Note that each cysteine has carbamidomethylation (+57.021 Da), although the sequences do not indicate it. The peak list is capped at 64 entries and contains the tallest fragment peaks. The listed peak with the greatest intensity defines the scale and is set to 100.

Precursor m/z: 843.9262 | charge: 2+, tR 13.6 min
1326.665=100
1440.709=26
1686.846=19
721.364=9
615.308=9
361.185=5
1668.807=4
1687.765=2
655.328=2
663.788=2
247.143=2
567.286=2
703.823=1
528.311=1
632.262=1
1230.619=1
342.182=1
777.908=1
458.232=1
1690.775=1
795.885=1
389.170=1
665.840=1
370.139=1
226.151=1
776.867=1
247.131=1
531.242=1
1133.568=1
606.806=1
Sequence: VFNPPPNEYTVANPK (90%)
Molecular formula: C78H115N19O23
Monoisotopic mass: 1685.8413 Da
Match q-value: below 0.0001
Neutral mass: 1685.838 Da
Order not shown by the fragments: V1-F2, P5-T10, V11-K15
Peak labels: 1326.665 y12, 1440.709 y13, 1686.846 precursor, 615.308 y11^2, 361.185 b3, 655.328 y12-NH3^2, 247.143 b2, 528.311 y5, 458.232 b4

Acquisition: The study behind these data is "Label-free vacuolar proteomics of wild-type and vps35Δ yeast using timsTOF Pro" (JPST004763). The sample was obtained from Saccharomyces cerevisiae. Isolated vacuoles digested with the iST kit; label-free DDA-PASEF on a timsTOF Pro; searched against UniProt yeast with PEAKS Studio X at 1% FDR. Experimental condition: strain: BY4741; material: isolated vacuoles; genotype: vps35 deletion; time: stationary phase. The peptides result from digestion with trypsin. Data were collected on timsTOF Pro.